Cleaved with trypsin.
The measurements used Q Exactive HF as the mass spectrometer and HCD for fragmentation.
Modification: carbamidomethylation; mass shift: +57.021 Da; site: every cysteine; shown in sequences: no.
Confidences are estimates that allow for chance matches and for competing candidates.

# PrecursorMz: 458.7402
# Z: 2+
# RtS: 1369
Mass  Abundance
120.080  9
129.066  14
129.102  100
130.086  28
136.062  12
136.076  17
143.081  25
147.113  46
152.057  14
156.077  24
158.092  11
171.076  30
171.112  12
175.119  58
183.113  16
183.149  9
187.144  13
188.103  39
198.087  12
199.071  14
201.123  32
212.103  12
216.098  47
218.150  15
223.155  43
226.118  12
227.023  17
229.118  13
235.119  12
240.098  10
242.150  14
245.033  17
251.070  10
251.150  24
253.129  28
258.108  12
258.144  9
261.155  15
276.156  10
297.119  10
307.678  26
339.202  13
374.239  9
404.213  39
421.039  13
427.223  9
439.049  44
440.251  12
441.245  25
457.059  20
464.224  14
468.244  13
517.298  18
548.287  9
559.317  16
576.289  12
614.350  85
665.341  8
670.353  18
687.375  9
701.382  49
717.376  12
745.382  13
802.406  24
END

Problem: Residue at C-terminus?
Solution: Lysine, written K.

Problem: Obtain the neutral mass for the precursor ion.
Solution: Computed: 915.466 Da. Method: (m/z − 1.00728) × 2.

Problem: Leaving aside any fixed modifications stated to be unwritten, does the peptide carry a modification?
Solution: None to report.

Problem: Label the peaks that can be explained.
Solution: y1 +K at 147.113, y2 +E at 276.156, y4 +GA at 404.213, y5 +L at 517.298, y6 +P at 614.350, y6²⁺ at 307.678, y7 +S at 701.382, b2 +NT at 216.098, y1-H2O at 129.102, y1-NH3 at 130.086, y2-H2O at 258.144, b2-H2O at 198.087, b2-NH3 at 199.071, a2 at 188.103, int. GAE-H2O at 240.098, int. LGA at 242.150, int. GAE at 258.108, int. PLGA at 339.202, int. PLGAE at 468.244

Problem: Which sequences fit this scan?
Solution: NTSPLGAEK (confidence 99%)

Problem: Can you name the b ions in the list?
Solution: b2.

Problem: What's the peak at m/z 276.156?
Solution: The peak at m/z 276.156 belongs to y2, i.e. the last 2 residues (EK), charge 1+.

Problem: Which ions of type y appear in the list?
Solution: y1, y2, y4, y5, y6 and y7.

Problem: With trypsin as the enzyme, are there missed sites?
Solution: Zero.